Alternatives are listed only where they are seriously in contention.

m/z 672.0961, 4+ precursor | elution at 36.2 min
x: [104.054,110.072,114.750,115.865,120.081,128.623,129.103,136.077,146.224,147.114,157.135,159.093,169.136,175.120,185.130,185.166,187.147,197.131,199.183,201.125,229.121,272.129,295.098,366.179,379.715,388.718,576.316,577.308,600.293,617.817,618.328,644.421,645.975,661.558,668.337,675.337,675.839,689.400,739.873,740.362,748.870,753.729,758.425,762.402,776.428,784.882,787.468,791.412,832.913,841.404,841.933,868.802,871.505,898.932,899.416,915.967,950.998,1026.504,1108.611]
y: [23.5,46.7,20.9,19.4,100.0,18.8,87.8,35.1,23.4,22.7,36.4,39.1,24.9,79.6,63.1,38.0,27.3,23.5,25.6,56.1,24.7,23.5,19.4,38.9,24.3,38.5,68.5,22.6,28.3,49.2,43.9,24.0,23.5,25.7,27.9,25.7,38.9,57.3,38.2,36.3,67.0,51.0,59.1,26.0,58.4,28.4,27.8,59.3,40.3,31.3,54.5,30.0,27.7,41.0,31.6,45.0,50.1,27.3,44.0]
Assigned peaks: 110.07 (Imm-H), 120.08 (Imm-F), 175.12 (y1+), 366.18 (b3+), 379.72 (b7-H2O++), 388.72 (b7++), 576.32 (b5+), 617.82 (y10++), 675.34 (y11++), 675.84 (y11++ 13C), 689.40 (b6+), 739.87 (y12-H2O++), 740.36 (y12-NH3++), 748.87 (y12++), 758.43 (b7-H2O+), 776.43 (b7+), 841.40 (y14++), 871.51 (b8-H2O+), 898.93 (y15++)
Shortlist:
#1 HVEPLLSLDNAFDAGDLREFDRR (confidence 90%)
Mods: none; Molecular formula: C117H181N35O38; Precursor mass error: +9.2 ppm; Backbone bonds with an ion: 10 of 22; Precursor neutral mass: 2684.355 Da; Residues the ladder does not order: H1-E3, P4-L5, N10-A11, A14-R22

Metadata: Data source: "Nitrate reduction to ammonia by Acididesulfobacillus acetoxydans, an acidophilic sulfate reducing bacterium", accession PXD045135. The sample material stems from Acididesulfobacillus acetoxydans. Sample details: strain: DSM 29876; material: cells; medium: anoxic basal medium with glycerol and yeast extract; time: mid-exponential phase; treatment: nitrate as electron acceptor (20 mM nitrate). The enzyme used for digestion was trypsin. Setup: Orbitrap Exploris 480, HCD.